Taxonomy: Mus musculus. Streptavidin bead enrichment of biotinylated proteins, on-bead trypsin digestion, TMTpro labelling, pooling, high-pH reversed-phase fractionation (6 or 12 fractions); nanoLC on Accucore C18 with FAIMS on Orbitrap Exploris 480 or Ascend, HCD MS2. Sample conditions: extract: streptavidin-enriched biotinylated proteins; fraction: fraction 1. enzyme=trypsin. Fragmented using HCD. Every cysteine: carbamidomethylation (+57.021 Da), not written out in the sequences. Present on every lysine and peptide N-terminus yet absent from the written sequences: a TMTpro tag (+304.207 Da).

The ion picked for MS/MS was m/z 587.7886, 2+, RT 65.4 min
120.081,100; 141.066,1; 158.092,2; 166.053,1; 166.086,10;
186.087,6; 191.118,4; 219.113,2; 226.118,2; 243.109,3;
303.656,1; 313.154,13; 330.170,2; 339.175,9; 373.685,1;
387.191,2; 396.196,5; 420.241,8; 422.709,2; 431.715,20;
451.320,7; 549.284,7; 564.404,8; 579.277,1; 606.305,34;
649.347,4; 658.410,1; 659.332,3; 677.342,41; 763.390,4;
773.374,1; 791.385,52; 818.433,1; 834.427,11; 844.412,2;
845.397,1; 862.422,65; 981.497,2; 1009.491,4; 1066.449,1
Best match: DEGANAFF (99%)
Elemental formula: C47[13C]7H76N10[15N]2O17
Monoisotopic mass: 1173.5627 Da
Bonds covered: 7 of 7
Source protein: ADP/ATP translocase 1 (Slc25a4, P48962)
Species: Mus musculus
Measured neutral mass: 1173.563 Da
Cleavage: one end was not made by the enzyme
Stretches of unproven order: none
Ion assignments:
  120.08 imm(F)
  862.42 b6
  791.39 b5
  677.34 b4
  606.31 b3
  313.15 y2
  834.43 a6
  166.09 y1
  420.24 b1
  549.28 b2
  186.09 AN internal
  191.12 AF-CO internal
  649.35 a4
  1009.49 b7
  763.39 a5
  659.33 b4-H2O
  243.11 GAN internal
  158.09 AN-CO internal
  844.41 b6-H2O
  219.11 AF internal
  981.50 a7
  579.28 precursor-NH3^2
  773.37 b5-H2O
  845.40 b6-NH3